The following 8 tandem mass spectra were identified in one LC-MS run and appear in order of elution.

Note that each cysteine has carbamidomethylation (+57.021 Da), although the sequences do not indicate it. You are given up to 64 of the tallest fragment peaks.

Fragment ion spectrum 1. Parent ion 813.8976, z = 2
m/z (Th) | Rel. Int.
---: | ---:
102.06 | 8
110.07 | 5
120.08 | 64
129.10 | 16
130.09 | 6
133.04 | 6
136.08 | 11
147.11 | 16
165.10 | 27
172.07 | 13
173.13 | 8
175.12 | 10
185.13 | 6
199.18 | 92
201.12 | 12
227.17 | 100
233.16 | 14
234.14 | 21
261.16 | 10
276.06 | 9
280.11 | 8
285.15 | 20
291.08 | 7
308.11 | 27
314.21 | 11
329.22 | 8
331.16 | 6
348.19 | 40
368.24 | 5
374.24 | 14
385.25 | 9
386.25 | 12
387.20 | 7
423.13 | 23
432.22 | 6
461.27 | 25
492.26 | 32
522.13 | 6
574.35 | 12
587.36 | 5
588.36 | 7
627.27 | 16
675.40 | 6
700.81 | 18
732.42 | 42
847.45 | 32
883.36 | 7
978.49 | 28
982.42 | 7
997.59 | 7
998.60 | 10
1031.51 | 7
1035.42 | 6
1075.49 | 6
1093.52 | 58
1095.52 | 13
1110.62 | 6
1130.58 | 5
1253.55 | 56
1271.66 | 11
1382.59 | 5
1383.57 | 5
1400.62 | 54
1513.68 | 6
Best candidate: ILFCDMDGTLLNSK [99%]
Explained peaks: 120.08: imm F, 129.10: y1-H2O, 130.09: y1-NH3, 133.04: imm C(cam), 147.11: y1, 199.18: a2, 227.17: b2, 233.16: internal-LF-CO, 234.14: y2, 261.16: internal-LF, 276.06: internal-CD, 280.11: internal-FC-CO, 308.11: internal-FC, 331.16: y3-NH3, 348.19: y3, 374.24: b3, 385.25: internal-GTLL, 423.13: internal-FCD, 461.27: y4, 522.13: internal-CDMD, 574.35: y5, 627.27: y11^2+, 675.40: y6, 700.81: y12^2+, 732.42: y7, 847.45: y8, 978.49: y9, 1035.42: b9-H2O, 1093.52: y10, 1253.55: y11, 1382.59: y12-H2O, 1400.62: y12

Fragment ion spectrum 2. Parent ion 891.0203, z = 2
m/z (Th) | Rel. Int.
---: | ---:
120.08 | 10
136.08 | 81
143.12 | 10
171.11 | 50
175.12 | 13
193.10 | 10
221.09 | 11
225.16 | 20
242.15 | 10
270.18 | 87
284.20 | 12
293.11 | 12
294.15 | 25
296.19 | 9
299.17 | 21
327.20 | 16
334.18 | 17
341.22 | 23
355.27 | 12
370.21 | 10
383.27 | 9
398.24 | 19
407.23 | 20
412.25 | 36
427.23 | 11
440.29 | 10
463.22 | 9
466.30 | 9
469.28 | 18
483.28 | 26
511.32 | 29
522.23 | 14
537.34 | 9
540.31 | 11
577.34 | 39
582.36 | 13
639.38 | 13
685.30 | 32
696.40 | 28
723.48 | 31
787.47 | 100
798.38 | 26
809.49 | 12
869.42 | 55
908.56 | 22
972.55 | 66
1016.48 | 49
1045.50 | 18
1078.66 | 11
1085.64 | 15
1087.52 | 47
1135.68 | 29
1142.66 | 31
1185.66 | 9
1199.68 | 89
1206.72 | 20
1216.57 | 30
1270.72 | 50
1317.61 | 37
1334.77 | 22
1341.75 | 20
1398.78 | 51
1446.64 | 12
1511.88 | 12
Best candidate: VAVLGAAGGIGQPLGLLM[Oxidation]K [99%]
Taxon: Marchantia polymorpha
Explained peaks: 143.12: a2, 171.11: b2, 242.15: internal-LGA, 270.18: b3, 284.20: internal-AVL, 294.15: y2, 299.17: internal-IGQ, 341.22: internal-AVLG, 355.27: a4, 383.27: b4, 511.32: b6, 577.34: y5, 582.36: b7, 639.38: b8, 696.40: b9, 723.48: y7-CH4SO, 787.47: y7, 809.49: b10, 908.56: y9-CH4SO, 972.55: y9, 1078.66: y11-CH4SO, 1085.64: y10, 1135.68: y12-CH4SO, 1142.66: y11, 1199.68: y12, 1206.72: y13-CH4SO, 1270.72: y13, 1334.77: y15-CH4SO, 1341.75: y14, 1398.78: y15
Probably co-isolated: LGYETEAFAIYDTMR/2 at m/z 890.42, with 175.12: y1, 334.18: b3, 463.22: b4, 522.23: y4, 685.30: y5, 798.38: y6, 869.42: y7, 1016.48: y8, 1087.52: y9, 1216.57: y10, 1317.61: y11

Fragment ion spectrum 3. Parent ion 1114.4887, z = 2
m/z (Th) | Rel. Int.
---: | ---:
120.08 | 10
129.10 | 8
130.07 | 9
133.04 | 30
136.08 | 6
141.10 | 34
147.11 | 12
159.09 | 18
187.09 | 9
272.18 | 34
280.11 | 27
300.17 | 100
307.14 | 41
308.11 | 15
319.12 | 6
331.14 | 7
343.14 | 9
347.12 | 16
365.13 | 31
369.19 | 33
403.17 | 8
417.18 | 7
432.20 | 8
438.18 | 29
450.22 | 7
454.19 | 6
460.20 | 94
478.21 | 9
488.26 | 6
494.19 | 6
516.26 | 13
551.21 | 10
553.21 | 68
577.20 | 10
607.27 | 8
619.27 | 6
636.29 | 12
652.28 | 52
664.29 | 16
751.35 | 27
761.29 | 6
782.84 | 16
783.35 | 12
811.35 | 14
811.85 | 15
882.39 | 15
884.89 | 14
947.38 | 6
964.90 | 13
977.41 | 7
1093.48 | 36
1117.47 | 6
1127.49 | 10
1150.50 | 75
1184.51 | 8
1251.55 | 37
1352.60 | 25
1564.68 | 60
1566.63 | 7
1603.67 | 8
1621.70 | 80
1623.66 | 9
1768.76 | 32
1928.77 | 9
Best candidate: IWCFGPDTTGPNMVVDMCK [99%]
Taxon: Marchantia polymorpha
Explained peaks: 120.08: imm F, 129.10: y1-H2O, 133.04: imm C(cam), 147.11: y1, 159.09: imm W, 272.18: a2, 280.11: internal-CF-CO, 300.17: b2, 307.14: y2, 308.11: internal-CF, 319.12: internal-WC-CO, 343.14: internal-PNM, 347.12: internal-WC, 365.13: internal-CFG, 417.18: internal-FGPD, 432.20: a3, 438.18: y3, 460.20: b3, 494.19: internal-WCF, 551.21: internal-WCFG, 553.21: y4, 607.27: b4, 636.29: a5, 652.28: y5, 664.29: b5, 751.35: y6, 782.84: y14^2+, 811.35: y15^2+, 811.85: y15^2+ 13C, 882.39: y7, 884.89: y16^2+, 964.90: y17^2+, 977.41: b8, 1093.48: y9, 1117.47: b10-H2O, 1150.50: y10, 1251.55: y11, 1352.60: y12, 1564.68: y14, 1621.70: y15, 1768.76: y16

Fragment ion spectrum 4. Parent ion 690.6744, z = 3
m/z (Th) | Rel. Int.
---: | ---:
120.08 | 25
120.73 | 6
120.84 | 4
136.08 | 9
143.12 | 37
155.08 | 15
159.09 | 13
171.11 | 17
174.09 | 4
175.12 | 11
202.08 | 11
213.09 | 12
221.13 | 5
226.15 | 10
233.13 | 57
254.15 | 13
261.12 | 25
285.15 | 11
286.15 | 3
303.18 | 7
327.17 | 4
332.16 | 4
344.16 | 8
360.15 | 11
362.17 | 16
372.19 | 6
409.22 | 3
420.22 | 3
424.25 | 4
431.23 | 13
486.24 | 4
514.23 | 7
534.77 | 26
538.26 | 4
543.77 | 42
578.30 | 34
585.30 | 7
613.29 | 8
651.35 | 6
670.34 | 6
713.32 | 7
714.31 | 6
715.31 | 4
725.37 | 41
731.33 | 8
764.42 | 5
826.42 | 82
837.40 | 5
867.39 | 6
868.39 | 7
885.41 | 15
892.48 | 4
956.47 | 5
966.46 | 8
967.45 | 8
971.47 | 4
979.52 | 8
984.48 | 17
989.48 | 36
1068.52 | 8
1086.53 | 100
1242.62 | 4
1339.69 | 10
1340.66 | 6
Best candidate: GINSPDFPGVPYTFFQQR [99%]
Explained peaks: 120.08: imm F, 136.08: imm Y, 143.12: a2, 155.08: internal-PG, 171.11: b2, 174.09: internal-NS-CO, 175.12: y1, 202.08: internal-NS, 213.09: internal-PD, 233.13: internal-PY-CO, 254.15: internal-PGV, 261.12: internal-PY, 285.15: b3, 286.15: y2-NH3, 303.18: y2, 344.16: internal-PYT-H2O, 360.15: internal-PDF, 362.17: internal-PYT, 372.19: b4, 431.23: y3, 486.24: y7-H2O^2+, 514.23: internal-PDFPG, 534.77: y8-H2O^2+, 543.77: y8^2+, 578.30: y4, 613.29: internal-PDFPGV, 670.34: y11^2+, 713.32: b7-H2O, 714.31: b7-NH3, 725.37: y5, 731.33: b7, 826.42: y6, 867.39: b9-H2O, 868.39: b9-NH3, 885.41: b9, 966.46: b10-H2O, 967.45: b10-NH3, 971.47: y7-H2O, 984.48: b10, 989.48: y7, 1068.52: y8-H2O, 1086.53: y8, 1242.62: y10
Probably co-isolated: DTWSQLLEFSR/2 at m/z 691.34, with 409.22: y3, 538.26: y4, 651.35: y5, 764.42: y6, 892.48: y7, 979.52: y8

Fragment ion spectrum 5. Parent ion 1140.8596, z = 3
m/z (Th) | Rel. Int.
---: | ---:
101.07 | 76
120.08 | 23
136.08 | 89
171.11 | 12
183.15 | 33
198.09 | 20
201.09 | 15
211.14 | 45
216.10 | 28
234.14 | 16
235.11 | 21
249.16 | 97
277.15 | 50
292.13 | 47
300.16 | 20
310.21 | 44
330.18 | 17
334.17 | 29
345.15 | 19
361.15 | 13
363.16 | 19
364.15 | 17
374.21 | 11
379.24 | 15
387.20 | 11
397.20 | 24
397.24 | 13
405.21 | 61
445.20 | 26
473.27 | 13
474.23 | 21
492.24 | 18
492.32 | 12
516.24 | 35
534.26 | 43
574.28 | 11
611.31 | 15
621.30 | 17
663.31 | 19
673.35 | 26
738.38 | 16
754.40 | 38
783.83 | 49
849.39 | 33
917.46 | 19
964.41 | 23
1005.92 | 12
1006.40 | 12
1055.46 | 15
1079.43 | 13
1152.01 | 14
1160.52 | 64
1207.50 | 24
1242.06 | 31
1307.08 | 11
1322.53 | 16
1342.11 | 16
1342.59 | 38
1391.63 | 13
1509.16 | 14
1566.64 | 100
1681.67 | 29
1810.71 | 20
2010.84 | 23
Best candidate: LYQSFVAEYPIVSIEDPFDQDDWEHYSK [99%]
Taxon: Marchantia polymorpha
Explained peaks: 101.07: imm Q, 120.08: imm F, 136.08: imm Y, 171.11: internal-VA, 183.15: internal-PI-CO, 198.09: internal-QS-H2O, 201.09: internal-AE, 211.14: internal-PI, 216.10: internal-QS, 234.14: y2, 235.11: internal-SF, 249.16: a2, 277.15: b2, 292.13: internal-YQ, 300.16: internal-VAE, 310.21: internal-PIV, 334.17: internal-SFV, 345.15: internal-QSF-H2O, 363.16: internal-QSF, 364.15: internal-AEY, 374.21: internal-YPI, 387.20: b3-H2O, 397.24: internal-PIVS, 405.21: b3, 473.27: internal-YPIV, 474.23: b4-H2O, 492.24: b4, 534.26: y4, 621.30: b5-H2O, 663.31: y5, 738.38: b6, 783.83: y12^2+, 849.39: y6, 964.41: y7, 1005.92: y16^2+, 1055.46: y17^2+, 1079.43: y8, 1152.01: y19-NH3^2+, 1160.52: y19^2+, 1207.50: y9, 1242.06: y20^2+, 1322.53: y10, 1342.11: y22^2+, 1391.63: y23^2+, 1566.64: y12, 1681.67: y13, 1810.71: y14, 2010.84: y16

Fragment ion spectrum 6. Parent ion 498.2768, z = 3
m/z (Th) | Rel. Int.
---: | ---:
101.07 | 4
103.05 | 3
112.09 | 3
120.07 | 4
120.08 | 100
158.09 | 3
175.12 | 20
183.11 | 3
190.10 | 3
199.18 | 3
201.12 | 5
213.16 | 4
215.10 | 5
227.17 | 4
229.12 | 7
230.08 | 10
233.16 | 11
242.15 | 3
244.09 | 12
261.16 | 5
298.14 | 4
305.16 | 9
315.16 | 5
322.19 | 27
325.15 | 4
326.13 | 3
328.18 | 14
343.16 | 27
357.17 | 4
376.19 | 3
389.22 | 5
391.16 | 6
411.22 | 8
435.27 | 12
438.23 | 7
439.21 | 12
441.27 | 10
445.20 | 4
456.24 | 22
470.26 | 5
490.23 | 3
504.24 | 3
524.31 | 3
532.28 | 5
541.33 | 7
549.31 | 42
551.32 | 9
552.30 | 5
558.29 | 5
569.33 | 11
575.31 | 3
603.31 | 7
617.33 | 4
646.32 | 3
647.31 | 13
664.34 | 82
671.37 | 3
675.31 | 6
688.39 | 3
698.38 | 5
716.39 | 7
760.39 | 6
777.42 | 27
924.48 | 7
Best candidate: QDVLLFIDNIFR [99%]
Taxon: Marchantia polymorpha
Explained peaks: 101.07: a1, 112.09: imm R-NH3, 120.08: imm F, 158.09: y1-NH3, 175.12: y1, 199.18: internal-LL-CO, 201.12: internal-ID-CO, 213.16: internal-VL, 215.10: internal-DV, 227.17: internal-LL, 229.12: internal-ID, 230.08: internal-DN, 233.16: internal-LF-CO, 244.09: b2, 261.16: internal-LF, 305.16: y2-NH3, 315.16: a3, 322.19: y2, 325.15: b3-H2O, 326.13: b3-NH3, 328.18: internal-DVL, 343.16: b3, 376.19: internal-FID, 389.22: y6^2+, 435.27: y3, 438.23: b4-H2O, 439.21: b4-NH3, 456.24: b4, 490.23: internal-FIDN, 532.28: y4-NH3, 541.33: a5, 549.31: y4, 551.32: b5-H2O, 552.30: b5-NH3, 569.33: b5, 646.32: y5-H2O, 647.31: y5-NH3, 664.34: y5, 688.39: a6, 698.38: b6-H2O, 716.39: b6, 760.39: y6-NH3, 777.42: y6, 924.48: y7

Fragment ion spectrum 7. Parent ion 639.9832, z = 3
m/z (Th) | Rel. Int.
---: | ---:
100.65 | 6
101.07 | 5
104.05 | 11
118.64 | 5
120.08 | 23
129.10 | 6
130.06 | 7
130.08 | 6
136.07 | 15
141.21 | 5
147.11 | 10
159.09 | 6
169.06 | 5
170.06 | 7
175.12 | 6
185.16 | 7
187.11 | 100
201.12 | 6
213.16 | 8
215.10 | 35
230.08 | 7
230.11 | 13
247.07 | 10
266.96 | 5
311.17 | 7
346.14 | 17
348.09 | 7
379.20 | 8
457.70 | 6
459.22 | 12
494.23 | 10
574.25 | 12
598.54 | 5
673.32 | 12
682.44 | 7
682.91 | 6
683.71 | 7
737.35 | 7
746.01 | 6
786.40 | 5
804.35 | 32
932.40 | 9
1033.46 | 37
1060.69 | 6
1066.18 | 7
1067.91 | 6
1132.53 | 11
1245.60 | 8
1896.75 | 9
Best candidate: DVLDMVLVTQYFDTMK [99%]
Taxon: Marchantia polymorpha
Explained peaks: 101.07: imm Q, 104.05: imm M, 120.08: imm F, 129.10: y1-H2O, 130.08: y1-NH3, 136.07: imm Y, 147.11: y1, 185.16: internal-VL-CO, 187.11: a2, 201.12: internal-VT, 213.16: internal-VL, 215.10: b2, 230.11: internal-TQ, 247.07: internal-DM, 346.14: internal-DMV, 379.20: y3, 457.70: y7-H2O^2+, 459.22: internal-VLDM, 494.23: y4, 574.25: b5, 673.32: b6, 786.40: b7, 804.35: y6, 1033.46: y8, 1132.53: y9, 1245.60: y10

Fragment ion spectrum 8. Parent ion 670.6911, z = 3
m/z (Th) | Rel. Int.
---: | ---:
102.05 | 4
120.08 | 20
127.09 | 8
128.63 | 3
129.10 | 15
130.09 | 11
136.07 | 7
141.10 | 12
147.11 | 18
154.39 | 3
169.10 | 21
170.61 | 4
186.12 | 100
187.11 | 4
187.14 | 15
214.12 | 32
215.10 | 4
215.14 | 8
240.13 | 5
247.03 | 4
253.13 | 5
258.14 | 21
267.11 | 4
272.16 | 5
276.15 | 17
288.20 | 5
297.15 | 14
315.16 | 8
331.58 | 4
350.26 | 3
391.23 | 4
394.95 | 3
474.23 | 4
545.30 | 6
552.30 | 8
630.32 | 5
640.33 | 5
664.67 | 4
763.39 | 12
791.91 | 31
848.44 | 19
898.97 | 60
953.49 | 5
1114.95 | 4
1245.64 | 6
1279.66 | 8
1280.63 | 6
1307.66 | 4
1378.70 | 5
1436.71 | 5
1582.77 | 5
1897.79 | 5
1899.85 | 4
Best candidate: NVTLGFVDLLRDDYIEK [99%]
Explained peaks: 102.05: imm E, 120.08: imm F, 129.10: y1-H2O, 130.09: y1-NH3, 136.07: imm Y, 147.11: y1, 186.12: a2, 187.11: internal-VD-CO, 187.14: internal-TL-CO, 214.12: b2, 215.10: internal-VD, 215.14: internal-TL, 258.14: y2-H2O, 272.16: internal-TLG, 276.15: y2, 297.15: b3-H2O, 315.16: b3, 552.30: y4, 640.33: y10^2+, 664.67: p-H2O^3+, 763.39: y12^2+, 791.91: y13^2+, 848.44: y14^2+, 898.97: y15^2+, 1279.66: y10, 1378.70: y11

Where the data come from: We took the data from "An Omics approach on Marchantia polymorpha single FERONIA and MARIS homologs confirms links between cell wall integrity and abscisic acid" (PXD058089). In terms of species, the sample is from Marchantia polymorpha. Experimental condition: run type: fraction series; material: thallus with rhizoids; pooled conditions: Tak-1, Tak-2, Mpfer-1, Mpmri-1; extract: strong cation exchange fractionation; fraction: SCX fraction 8. Digestion: trypsin. Acquisition details: instrument Q Exactive Plus, fragmentation HCD.